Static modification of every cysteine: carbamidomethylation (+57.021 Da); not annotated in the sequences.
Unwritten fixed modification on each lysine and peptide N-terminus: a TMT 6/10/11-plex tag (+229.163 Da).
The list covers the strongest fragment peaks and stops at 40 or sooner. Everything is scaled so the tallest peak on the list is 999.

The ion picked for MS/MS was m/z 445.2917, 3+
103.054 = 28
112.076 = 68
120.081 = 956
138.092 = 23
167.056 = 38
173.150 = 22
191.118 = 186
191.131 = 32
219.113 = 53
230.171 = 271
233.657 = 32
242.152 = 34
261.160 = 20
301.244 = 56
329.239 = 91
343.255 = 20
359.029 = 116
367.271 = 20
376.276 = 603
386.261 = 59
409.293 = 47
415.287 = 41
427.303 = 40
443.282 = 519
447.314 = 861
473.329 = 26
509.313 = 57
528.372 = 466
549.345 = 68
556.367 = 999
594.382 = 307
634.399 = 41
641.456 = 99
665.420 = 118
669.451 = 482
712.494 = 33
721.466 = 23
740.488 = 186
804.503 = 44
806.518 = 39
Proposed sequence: VGGLLAFAK
Reliability: 0.99
Not ruled out: nothing close
Mods: only the fixed ones | Elemental formula: C58[13C]8H110N12[15N]2O14 | Error: -0.2 ppm | Bond coverage: 8 of 8 | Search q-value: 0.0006 | Protein: DNA polymerase delta catalytic subunit (POLD1, P28340) | Residues: 999-1007
Labelled peaks:
  120.081 F immonium
  191.118 internal AF-CO
  219.113 internal AF
  230.171 whole tag
  301.244 a1+
  329.239 b1+
  376.276 y1+
  386.261 b2+
  415.287 a3+
  443.282 b3+
  447.314 y2+
  528.372 a4+
  556.367 b4+
  594.382 y3+
  641.456 a5+
  665.420 y4+
  669.451 b5+
  712.494 a6+
  740.488 b6+

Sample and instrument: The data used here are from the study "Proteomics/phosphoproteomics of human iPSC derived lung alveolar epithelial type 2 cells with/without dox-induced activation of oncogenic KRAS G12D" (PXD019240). Organism of origin: Homo sapiens. The proteins underwent trypsin digestion. Instrument = Q Exactive HF-X. Multiply charged fragments may be listed at their singly charged m/z, since the data were charge-deconvoluted.